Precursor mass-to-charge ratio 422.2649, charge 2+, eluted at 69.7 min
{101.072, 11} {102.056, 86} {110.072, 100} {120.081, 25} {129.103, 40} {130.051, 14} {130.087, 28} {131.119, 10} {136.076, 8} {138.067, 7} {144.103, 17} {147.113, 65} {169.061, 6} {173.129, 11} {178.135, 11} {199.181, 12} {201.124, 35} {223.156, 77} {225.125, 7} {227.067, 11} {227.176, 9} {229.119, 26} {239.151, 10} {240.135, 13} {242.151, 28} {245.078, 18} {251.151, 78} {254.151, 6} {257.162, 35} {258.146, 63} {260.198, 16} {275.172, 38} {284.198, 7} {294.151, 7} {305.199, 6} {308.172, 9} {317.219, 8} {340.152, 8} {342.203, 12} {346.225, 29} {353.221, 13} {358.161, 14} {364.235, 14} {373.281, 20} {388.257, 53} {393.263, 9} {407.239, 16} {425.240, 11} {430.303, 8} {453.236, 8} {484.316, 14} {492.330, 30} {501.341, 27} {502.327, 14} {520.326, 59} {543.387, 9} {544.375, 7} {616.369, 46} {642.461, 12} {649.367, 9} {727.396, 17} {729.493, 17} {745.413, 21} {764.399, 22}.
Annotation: 147.113 y1 +K, 260.198 y2 +L, 373.281 y3 +L, 229.119 b2 +DI, 358.161 b3 +E, 129.103 y1-H2O, 130.087 y1-NH3, 340.152 b3-H2O, 453.236 b4-H2O, 201.124 a2, 102.056 E immonium
Best candidate: DIELLLK [60%] or anything else [40%]
Probable second peptide in the scan: HLLGVEDLLQK, charge 3, m/z 422.25; its peaks: 251.151 b2, 275.172 y2, 364.235 b3, 388.257 y3, 501.341 y4, 520.326 b5, 616.369 y5, 649.367 b6, 745.413 y6, 764.399 b7

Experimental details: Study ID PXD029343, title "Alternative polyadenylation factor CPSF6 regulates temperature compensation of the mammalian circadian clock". Source species: Homo sapiens. Conditions of this sample: strain: U-2 OS; material: cells. Proteolysis was carried out with trypsin. Fragmentation: HCD; instrument: Q Exactive HF.